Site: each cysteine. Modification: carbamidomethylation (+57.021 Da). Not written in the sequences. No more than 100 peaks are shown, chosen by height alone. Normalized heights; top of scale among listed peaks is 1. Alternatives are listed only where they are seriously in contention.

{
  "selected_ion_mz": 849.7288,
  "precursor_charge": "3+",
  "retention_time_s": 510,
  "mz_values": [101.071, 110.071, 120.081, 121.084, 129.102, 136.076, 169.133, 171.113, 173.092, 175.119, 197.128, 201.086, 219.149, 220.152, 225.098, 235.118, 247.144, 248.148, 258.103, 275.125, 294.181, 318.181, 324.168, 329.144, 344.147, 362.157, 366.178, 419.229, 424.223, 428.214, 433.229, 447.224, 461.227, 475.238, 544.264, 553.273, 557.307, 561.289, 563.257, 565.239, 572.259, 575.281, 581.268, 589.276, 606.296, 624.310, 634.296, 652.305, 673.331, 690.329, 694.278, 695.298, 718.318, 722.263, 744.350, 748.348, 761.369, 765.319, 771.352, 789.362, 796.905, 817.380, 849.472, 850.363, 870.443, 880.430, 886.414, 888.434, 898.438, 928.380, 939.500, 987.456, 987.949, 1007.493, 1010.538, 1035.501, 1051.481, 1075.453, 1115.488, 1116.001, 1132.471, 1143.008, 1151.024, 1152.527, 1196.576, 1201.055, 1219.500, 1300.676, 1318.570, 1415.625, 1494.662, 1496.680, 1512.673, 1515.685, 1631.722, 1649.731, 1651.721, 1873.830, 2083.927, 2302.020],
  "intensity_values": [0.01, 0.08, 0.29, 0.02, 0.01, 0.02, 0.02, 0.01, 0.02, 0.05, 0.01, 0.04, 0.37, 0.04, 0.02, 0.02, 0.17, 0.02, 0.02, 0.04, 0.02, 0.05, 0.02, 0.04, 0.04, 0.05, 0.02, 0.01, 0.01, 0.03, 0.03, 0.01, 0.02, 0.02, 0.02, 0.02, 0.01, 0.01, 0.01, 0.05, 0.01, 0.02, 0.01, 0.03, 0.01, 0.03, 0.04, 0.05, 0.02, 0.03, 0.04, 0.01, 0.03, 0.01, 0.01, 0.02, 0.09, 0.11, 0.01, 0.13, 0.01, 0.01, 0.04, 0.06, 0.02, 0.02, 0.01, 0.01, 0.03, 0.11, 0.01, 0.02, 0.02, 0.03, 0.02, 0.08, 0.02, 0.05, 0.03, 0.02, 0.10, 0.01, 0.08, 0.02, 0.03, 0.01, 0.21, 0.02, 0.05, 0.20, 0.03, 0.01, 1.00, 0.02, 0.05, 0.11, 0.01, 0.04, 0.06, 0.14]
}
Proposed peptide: FVAEQVSHHPPVSGFYAECTER
Confidence: high
PTMs: only the fixed ones
Formula: C113H163N31O35S
Theoretical neutral mass: 2546.1649 Da
Bond coverage: 17 of 21
Residues the ladder does not order: F1-V2, S7-H8, C19-E21
Marked peaks: 101.07 [imm Q], 110.07 [imm H], 120.08 [imm F], 121.08 [imm F iso1], 136.08 [imm Y], 169.13 [internal-PV-28], 171.11 [internal-VA], 173.09 [internal-AE-28], 175.12 [y1], 197.13 [internal-PV], 201.09 [internal-AE], 219.15 [a2], 220.15 [a2 iso1], 225.10 [internal-SH], 235.12 [internal-HP], 247.14 [b2], 248.15 [b2 iso1], 275.13 [internal-HH], 294.18 [internal-PPV], 318.18 [b3], 324.17 [internal-VSH], 329.14 [internal-AEQ], 344.15 [internal-SHH-18], 362.16 [internal-SHH], 419.23 [a4], 428.21 [internal-VAEQ], 447.22 [b4], 461.23 [internal-VSHH], 565.24 [y4], 575.28 [b5], 606.30 [b11-18^2], 694.28 [y5], 744.35 [b7-17], 765.32 [y6], 870.44 [a8], 880.43 [b8-18], 898.44 [b8], 928.38 [y7], 1035.50 [b9], 1075.45 [y8], 1115.49 [y19^2], 1132.47 [y9], 1151.02 [y20^2], 1219.50 [y10], 1318.57 [y11], 1415.63 [y12], 1494.66 [y13-18], 1512.67 [y13], 1631.72 [y14-18], 1649.73 [y14], 1873.83 [y16], 2083.93 [y18-17]

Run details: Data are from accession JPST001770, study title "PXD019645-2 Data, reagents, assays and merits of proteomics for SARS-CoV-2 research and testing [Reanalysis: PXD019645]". The peptides result from digestion with trypsin. Note that the instrument was Orbitrap Fusion Lumos.